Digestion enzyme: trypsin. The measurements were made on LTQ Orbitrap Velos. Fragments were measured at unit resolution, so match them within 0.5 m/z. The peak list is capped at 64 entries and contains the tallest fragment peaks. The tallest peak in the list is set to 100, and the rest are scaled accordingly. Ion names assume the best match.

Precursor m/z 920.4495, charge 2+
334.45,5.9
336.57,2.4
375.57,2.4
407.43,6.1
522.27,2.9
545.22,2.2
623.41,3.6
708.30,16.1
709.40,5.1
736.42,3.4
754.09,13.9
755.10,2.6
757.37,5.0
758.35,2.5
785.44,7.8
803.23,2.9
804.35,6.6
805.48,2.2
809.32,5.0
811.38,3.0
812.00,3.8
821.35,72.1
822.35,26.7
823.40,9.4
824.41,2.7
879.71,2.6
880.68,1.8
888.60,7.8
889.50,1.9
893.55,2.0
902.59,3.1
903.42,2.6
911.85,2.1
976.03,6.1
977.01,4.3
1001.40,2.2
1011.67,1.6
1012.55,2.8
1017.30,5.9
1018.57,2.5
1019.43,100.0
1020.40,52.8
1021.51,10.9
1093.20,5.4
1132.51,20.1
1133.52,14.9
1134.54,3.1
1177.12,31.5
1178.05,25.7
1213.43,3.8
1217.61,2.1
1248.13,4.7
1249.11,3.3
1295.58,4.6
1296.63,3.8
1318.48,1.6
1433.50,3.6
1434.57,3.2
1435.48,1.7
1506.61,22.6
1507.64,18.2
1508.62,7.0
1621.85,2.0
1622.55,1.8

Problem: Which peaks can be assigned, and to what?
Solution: 522.27 = y4, 623.41 = y5 +T, 736.42 = y6 +L, 1019.43 = y9 +PVS, 1132.51 = y10 +I, 1295.58 = y11 +Y, 1506.61 = y13 +PN, 754.09 = y13^2, 1621.85 = y14 +D, 811.38 = y14^2, 545.22 = b5, 708.30 = b6 +Y, 821.35 = b7 +I, 1017.30 = b9 +PV, 1217.61 = b11 +SL, 1318.48 = b12 +T, 1433.50 = b13 +D, 1001.40 = y9-H2O, 803.23 = b7-H2O, 804.35 = b7-NH3, 709.40 = b6 isotope, 822.35 = b7 isotope, 1020.40 = y9 isotope, 1133.52 = y10 isotope, 1296.63 = y11 isotope, 1434.57 = b13 isotope, 1507.64 = y13 isotope

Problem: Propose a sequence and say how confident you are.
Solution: M(ox)ADPNYIPVSLTDPYK, probability 0.99

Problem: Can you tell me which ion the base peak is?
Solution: m/z 1019.43 corresponds to y9, i.e. the last 9 residues (PVSLTDPYK), charge 1+.

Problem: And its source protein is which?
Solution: Deltamethrin resistance protein prag01 domain-containing protein (BEMITA_LOCUS4533, A0A9P0A5Y8), residues 37 to 52.

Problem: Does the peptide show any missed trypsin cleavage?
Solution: It has none.